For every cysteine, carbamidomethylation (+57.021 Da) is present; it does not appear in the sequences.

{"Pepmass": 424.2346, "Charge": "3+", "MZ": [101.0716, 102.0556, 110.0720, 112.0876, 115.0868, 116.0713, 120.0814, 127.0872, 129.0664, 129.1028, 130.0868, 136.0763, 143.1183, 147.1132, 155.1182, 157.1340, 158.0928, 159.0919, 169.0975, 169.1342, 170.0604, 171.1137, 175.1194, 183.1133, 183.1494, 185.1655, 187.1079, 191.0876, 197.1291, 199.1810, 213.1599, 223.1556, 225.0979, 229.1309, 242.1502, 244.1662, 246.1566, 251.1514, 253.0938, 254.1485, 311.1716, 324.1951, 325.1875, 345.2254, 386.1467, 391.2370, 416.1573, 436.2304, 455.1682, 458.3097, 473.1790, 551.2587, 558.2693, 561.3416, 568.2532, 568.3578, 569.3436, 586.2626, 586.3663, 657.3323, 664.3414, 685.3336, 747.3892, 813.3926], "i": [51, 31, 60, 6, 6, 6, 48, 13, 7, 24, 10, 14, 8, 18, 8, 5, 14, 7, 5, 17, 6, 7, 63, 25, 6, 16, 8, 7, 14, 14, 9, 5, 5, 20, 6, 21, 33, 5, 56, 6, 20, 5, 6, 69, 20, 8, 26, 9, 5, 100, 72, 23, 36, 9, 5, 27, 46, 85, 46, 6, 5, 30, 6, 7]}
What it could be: {"DHYGLVQLVAR": "confident"}
Calculated monoisotopic mass: 1269.6830 Da | Explained intensity: 66% | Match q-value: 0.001 | Species: Streptomyces rimosus | Measured neutral mass: 1269.682 Da | Order not shown by the fragments: D1-H2
Peak identities: 101.0716 immonium Q, 110.0720 immonium H, 112.0876 immonium R-NH3, 136.0763 immonium Y, 143.1183 internal GL-CO, 158.0928 y1-NH3, 171.1137 internal GL, 175.1194 y1, 185.1655 internal LV-CO, 213.1599 internal LV, 225.0979 a2, 229.1309 y2-NH3, 242.1502 internal QL, 246.1566 y2, 253.0938 b2, 345.2254 y3, 416.1573 b3, 455.1682 b4-H2O, 458.3097 y4, 473.1790 b4, 558.2693 a5, 568.2532 b5-H2O, 569.3436 y5-NH3, 586.2626 b5, 586.3663 y5, 657.3323 a6, 685.3336 b6, 813.3926 b7

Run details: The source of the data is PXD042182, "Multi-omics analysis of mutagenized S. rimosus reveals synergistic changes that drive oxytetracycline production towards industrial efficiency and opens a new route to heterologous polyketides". Derived from Streptomyces rimosus subsp. rimosus. The sample: material: cells. Proteins were proteolysed with trypsin. The mass spectrometer was Q Exactive HF. The peak lists were processed by MaxQuant, which moves fragments of known charge to their 1+ m/z.